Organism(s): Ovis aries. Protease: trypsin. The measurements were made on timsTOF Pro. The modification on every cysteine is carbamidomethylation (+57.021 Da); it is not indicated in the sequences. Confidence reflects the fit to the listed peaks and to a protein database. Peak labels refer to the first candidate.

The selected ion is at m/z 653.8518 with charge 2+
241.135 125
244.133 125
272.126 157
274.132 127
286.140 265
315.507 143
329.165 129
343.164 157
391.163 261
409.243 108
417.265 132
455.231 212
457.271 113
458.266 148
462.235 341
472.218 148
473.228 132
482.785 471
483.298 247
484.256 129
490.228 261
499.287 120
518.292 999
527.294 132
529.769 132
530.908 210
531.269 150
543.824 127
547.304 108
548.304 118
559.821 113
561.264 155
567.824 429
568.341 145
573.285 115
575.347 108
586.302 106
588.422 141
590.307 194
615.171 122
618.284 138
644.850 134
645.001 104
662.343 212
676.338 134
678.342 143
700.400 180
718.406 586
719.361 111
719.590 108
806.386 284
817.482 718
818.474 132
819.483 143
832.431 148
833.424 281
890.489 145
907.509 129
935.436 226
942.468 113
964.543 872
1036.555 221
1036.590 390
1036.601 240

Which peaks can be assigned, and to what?
590.307 = y5, 718.406 = y6, 817.482 = y7, 409.243 = y7++, 964.543 = y8, 482.785 = y8++, 518.292 = y9++, 567.824 = y10++, 272.126 = b3, 343.164 = b4, 490.228 = b5, 832.431 = b8, 531.269 = b10++, 457.271 = y4-H2O, 458.266 = y4-NH3, 573.285 = y5-NH3, 700.400 = y6-H2O, 472.218 = b5-H2O, 942.468 = b9-H2O, 244.133 = a3, 462.235 = a5, 644.850 = precursor-H2O++, 286.140 = DVA internal

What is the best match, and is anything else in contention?
GDVAFVKDQTVK (99%)

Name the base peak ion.
Assignment for m/z 518.292: y9++, i.e. the last 9 residues (AFVKDQTVK), charge 2+.

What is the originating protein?
Signal recognition particle receptor subunit beta (JEQ12_001804, A0A836AQP3), residues 1232 to 1243; it is shared, with other genes numbering 1.

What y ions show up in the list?
y5, y6, y7, y8, y9 and y10.

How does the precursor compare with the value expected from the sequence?
That is an error of -2.9 ppm, since the calculated m/z is 653.8537.